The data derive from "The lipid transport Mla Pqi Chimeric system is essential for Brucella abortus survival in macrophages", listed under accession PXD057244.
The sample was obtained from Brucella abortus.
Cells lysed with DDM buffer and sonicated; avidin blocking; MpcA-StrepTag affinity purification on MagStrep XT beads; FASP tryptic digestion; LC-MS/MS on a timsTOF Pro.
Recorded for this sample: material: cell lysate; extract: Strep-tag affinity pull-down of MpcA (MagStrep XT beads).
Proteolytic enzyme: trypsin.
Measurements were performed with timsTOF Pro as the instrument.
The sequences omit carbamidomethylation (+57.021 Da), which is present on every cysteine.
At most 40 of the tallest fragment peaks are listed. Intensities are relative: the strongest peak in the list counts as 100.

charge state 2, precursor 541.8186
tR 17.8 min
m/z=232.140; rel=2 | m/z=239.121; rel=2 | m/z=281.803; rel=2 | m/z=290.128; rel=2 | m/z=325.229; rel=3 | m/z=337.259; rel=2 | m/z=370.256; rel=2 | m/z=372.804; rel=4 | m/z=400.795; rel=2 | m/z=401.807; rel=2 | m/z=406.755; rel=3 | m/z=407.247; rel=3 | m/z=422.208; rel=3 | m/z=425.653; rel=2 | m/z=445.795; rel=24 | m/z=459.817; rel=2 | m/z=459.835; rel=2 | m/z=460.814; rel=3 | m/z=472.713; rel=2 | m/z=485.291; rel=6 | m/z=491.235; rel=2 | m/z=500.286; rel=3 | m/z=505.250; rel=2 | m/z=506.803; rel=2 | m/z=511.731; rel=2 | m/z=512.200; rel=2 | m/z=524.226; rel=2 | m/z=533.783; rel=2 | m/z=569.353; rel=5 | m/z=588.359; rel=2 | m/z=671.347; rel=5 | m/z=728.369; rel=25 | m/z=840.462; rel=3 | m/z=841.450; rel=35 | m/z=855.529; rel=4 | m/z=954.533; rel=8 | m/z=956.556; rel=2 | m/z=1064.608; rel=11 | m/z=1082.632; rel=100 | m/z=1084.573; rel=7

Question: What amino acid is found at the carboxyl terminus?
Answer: The residue is arginine (R).

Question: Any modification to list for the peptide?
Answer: Modifications to report: none.

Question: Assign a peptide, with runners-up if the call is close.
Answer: KLLGEGGPVGR [very high, 99%]

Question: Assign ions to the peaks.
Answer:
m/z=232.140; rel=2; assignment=y2 | m/z=239.121; rel=2; assignment=unassigned | m/z=281.803; rel=2; assignment=unassigned | m/z=290.128; rel=2; assignment=unassigned | m/z=325.229; rel=3; assignment=unassigned | m/z=337.259; rel=2; assignment=b3-H2O | m/z=370.256; rel=2; assignment=unassigned | m/z=372.804; rel=4; assignment=unassigned | m/z=400.795; rel=2; assignment=unassigned | m/z=401.807; rel=2; assignment=unassigned | m/z=406.755; rel=3; assignment=unassigned | m/z=407.247; rel=3; assignment=unassigned | m/z=422.208; rel=3; assignment=unassigned | m/z=425.653; rel=2; assignment=unassigned | m/z=445.795; rel=24; assignment=unassigned | m/z=459.817; rel=2; assignment=unassigned | m/z=459.835; rel=2; assignment=unassigned | m/z=460.814; rel=3; assignment=unassigned | m/z=472.713; rel=2; assignment=unassigned | m/z=485.291; rel=6; assignment=unassigned | m/z=491.235; rel=2; assignment=unassigned | m/z=500.286; rel=3; assignment=unassigned | m/z=505.250; rel=2; assignment=unassigned | m/z=506.803; rel=2; assignment=unassigned | m/z=511.731; rel=2; assignment=unassigned | m/z=512.200; rel=2; assignment=unassigned | m/z=524.226; rel=2; assignment=unassigned | m/z=533.783; rel=2; assignment=unassigned | m/z=569.353; rel=5; assignment=unassigned | m/z=588.359; rel=2; assignment=unassigned | m/z=671.347; rel=5; assignment=y7 | m/z=728.369; rel=25; assignment=y8 | m/z=840.462; rel=3; assignment=unassigned | m/z=841.450; rel=35; assignment=y9 | m/z=855.529; rel=4; assignment=unassigned | m/z=954.533; rel=8; assignment=y10 | m/z=956.556; rel=2; assignment=unassigned | m/z=1064.608; rel=11; assignment=unassigned | m/z=1082.632; rel=100; assignment=prec | m/z=1084.573; rel=7; assignment=unassigned

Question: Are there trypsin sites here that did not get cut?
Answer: The chain stayed uncut after K1, which makes 1.

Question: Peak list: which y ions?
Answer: y2, y7, y8, y9 and y10.

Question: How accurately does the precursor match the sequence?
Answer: Computed m/z 541.8195, giving -1.6 ppm error.